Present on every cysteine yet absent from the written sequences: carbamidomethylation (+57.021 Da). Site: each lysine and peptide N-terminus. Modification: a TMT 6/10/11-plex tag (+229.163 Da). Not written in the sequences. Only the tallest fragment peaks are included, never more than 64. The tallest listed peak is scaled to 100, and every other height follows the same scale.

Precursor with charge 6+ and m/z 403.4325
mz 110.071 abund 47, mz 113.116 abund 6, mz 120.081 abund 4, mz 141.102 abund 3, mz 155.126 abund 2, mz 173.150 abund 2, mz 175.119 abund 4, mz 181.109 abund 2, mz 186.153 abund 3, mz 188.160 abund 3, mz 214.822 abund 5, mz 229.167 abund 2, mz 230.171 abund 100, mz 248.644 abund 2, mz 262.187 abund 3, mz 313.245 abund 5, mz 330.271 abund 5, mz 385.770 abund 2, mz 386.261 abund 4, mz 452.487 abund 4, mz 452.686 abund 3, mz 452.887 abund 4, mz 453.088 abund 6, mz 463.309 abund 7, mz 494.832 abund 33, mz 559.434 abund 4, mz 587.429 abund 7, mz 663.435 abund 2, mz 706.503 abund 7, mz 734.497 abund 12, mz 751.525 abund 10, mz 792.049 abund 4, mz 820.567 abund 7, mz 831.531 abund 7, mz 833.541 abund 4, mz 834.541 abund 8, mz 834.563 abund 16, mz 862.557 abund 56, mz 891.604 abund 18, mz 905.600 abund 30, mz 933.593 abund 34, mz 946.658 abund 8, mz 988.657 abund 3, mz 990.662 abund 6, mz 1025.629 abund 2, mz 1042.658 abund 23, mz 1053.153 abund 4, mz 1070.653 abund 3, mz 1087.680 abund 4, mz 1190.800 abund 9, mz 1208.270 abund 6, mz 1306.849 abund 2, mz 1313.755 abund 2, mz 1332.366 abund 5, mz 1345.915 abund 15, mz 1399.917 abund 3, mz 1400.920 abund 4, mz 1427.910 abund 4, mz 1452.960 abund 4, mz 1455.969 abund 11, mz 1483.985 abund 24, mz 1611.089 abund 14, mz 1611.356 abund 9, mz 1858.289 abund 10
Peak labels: 110.07 [imm H]; 120.08 [imm F]; 230.17 [cleaved tag]; 463.31 [y2]; 494.83 [y5^2+]; 559.43 [a1]; 587.43 [b1]; 706.50 [a2]; 734.50 [b2]; 820.57 [y3]; 834.56 [a3]; 862.56 [b3]; 891.60 [y4]; 905.60 [a4]; 933.59 [b4]; 988.66 [y5]; 1042.66 [a5]; 1070.65 [b5]; 1345.92 [y6]; 1399.92 [a6]; 1400.92 [a6 isotope]; 1427.91 [b6]
Candidate: KFQAHKPAKSK (99%)
Modified residues: only the fixed ones | Formula: C98[13C]20H196N23[15N]5O24 | Precursor error: +0.6 ppm | Explained intensity: 66% | Cleavages seen: 9 of 10 | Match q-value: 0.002 | Protein: Leydig cell tumor 10 kDa protein homolog (C19orf53, Q9UNZ5) | Taxon: Homo sapiens | Residues whose order the peaks leave open: S10-K11

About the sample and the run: The sample analysed here came from Homo sapiens. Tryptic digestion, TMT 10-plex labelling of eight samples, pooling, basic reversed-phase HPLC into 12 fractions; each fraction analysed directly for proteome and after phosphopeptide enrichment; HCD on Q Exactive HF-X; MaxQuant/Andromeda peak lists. The sample: strain: iPSC line with NKX2-1 GFP and SFTPC tdTomato reporters; material: iPSC-derived alveolar epithelial type 2 cells; genotype: doxycycline-inducible KRAS G12D in AAVS1; extract: phosphopeptide enrichment; tmt mix: doxycycline vs vehicle. Proteolysis: trypsin. The peptides were measured on Q Exactive HF-X. Fragment peaks have been charge-reduced to 1+ wherever their charge could be determined.